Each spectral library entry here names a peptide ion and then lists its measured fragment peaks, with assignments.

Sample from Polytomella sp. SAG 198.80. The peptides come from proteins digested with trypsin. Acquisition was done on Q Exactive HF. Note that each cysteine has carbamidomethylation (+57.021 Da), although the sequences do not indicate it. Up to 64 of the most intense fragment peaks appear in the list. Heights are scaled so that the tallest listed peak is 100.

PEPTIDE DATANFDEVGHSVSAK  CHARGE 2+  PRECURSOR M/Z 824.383
110.07(2%) (imm(H))
129.10(4%) (y1-H2O)
130.09(2%) (y1-NH3)
136.08(2%)
147.11(4%) (y1)
159.08(3%) (a2)
173.09(2%) (internal AT)
175.12(4%)
187.07(5%) (b2)
210.03(2%)
217.14(2%)
218.15(2%) (y2)
234.12(2%) (internal NF-CO)
242.11(4%)
245.13(3%)
248.16(2%)
262.12(2%) (internal NF)
270.11(18%) (b3-H2O)
288.12(9%) (b3)
293.11(3%)
301.12(1%)
305.18(9%) (y3)
313.15(2%)
333.16(3%) (internal ANF)
341.15(9%) (b4-H2O)
359.16(2%) (b4)
363.18(3%)
371.17(2%)
374.17(3%)
381.19(3%) (internal VGHS)
394.00(2%)
404.25(6%) (y4)
404.93(2%)
410.17(4%)
417.14(2%)
428.18(3%)
450.21(6%)
456.17(5%) (b5-NH3)
463.22(3%)
491.28(15%) (y5)
539.24(5%)
543.11(3%)
575.23(4%)
582.30(4%)
589.28(8%)
628.34(11%) (y6)
645.80(5%)
660.29(5%)
685.36(55%) (y7)
696.34(6%)
744.31(10%)
774.29(6%)
784.43(28%) (y8)
804.35(10%)
871.38(10%)
895.46(9%) (y9-H2O)
913.46(24%)
1010.49(15%) (y10-H2O)
1028.49(96%) (y10)
1040.48(37%)
1141.49(11%)
1175.57(100%) (y11)
1289.61(88%) (y12)
1360.65(29%) (y13)
Match probability: 99%

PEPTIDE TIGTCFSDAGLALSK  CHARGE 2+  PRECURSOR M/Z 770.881
120.08(2%) (imm(F))
129.10(2%) (y1-H2O)
133.04(1%) (imm(C(cam)))
147.11(2%) (y1)
175.12(2%)
187.14(26%) (a2)
201.12(1%) (internal LS)
215.14(7%) (b2)
221.13(5%)
232.14(1%)
234.14(6%) (y2)
249.12(4%)
254.15(1%) (b3-H2O)
262.08(1%) (internal TC)
272.16(3%) (b3)
280.11(3%) (internal CF-CO)
281.20(2%)
299.21(1%)
301.09(5%) (internal GTC-H2O)
308.10(1%) (internal CF)
313.18(1%) (internal AGLA)
319.10(2%) (internal GTC)
320.16(3%)
347.23(7%) (y3)
355.19(2%) (b4-H2O)
418.26(13%) (y4)
428.21(1%)
430.28(1%)
444.21(1%)
472.34(1%)
475.22(2%)
497.23(3%)
510.26(3%)
515.24(5%)
531.35(4%) (y5)
534.24(2%)
565.31(3%)
588.37(15%) (y6)
591.27(2%)
628.32(5%)
654.81(5%) (y13-H2O^2)
659.41(23%) (y7)
662.31(3%)
687.37(3%)
703.41(4%)
714.42(4%)
774.43(21%) (y8)
793.44(6%)
811.44(6%)
861.46(66%) (y9)
894.48(12%)
962.40(9%)
986.48(22%)
1008.52(72%) (y10)
1168.55(40%) (y11)
1179.60(36%)
1217.59(29%)
1292.67(18%)
1326.62(100%) (y13)
Match probability: 99%

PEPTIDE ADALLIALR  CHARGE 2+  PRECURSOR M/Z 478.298
110.07(1%)
120.08(13%)
129.10(2%)
136.07(2%)
141.06(2%)
144.08(1%)
147.11(2%)
157.13(2%) (internal AL-CO)
158.09(1%) (y1-NH3)
159.08(2%) (a2)
173.13(1%)
175.12(8%) (y1)
185.13(3%) (internal AL)
187.07(9%) (b2)
199.18(2%) (internal LL-CO)
201.12(1%)
212.10(2%)
227.17(2%) (internal LL)
230.11(3%) (a3)
233.16(1%)
244.16(4%)
252.11(1%)
255.14(1%)
258.11(17%) (b3)
267.15(5%)
271.17(5%) (y2-NH3)
272.17(2%)
288.20(3%) (y2)
298.14(1%)
298.21(4%) (internal ALL)
300.15(4%) (internal DAL)
301.13(1%)
307.14(2%)
309.13(1%)
317.22(2%)
325.18(7%)
342.21(6%) (y3-NH3)
343.19(3%) (a4)
359.24(14%) (y3)
371.19(3%) (b4)
398.14(4%)
411.30(1%)
416.15(6%)
430.30(2%)
447.22(1%)
472.32(52%) (y4)
473.21(2%)
513.21(3%)
547.25(5%)
561.27(3%)
569.28(4%)
585.40(100%) (y5)
589.30(3%)
598.29(2%)
617.31(2%)
626.28(3%)
653.35(8%)
696.37(3%)
698.49(42%) (y6)
744.38(5%)
769.52(41%) (y7)
884.54(7%)
Match probability: 99%